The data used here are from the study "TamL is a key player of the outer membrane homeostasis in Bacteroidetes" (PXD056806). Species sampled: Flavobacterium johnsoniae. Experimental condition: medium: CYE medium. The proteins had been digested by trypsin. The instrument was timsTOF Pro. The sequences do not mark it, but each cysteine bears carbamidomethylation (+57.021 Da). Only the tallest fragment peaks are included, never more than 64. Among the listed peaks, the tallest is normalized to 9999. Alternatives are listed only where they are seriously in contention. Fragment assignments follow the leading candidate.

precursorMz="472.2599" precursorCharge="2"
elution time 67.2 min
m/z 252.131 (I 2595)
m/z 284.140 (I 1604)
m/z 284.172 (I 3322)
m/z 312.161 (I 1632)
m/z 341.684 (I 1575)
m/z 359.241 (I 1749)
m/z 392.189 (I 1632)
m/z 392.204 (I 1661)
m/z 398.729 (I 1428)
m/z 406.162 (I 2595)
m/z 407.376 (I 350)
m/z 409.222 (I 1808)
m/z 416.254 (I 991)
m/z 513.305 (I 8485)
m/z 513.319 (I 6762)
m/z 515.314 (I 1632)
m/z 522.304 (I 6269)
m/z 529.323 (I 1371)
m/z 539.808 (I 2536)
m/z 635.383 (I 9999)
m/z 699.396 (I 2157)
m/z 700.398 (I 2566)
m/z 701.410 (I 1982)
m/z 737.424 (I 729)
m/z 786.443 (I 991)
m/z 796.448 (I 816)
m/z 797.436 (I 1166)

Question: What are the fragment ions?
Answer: 341.684 [y6-NH3++], 359.241 [y3], 398.729 [y7++], 513.319 [y5], 699.396 [y6], 796.448 [y7]

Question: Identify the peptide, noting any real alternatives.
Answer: FPWPGIAR
Reliability: near certain

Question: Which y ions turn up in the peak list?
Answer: y3, y5, y6 and y7.

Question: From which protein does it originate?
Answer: Acetate--CoA ligase (SAMN05444388_110127, A0A1M5SU46), residues 455 to 462 (shared; other genes: 1).

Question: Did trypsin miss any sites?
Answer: There are none.

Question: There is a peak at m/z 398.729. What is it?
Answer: Ion y7++ is the peak at m/z 398.729: the last 7 residues (PWPGIAR), charge 2+.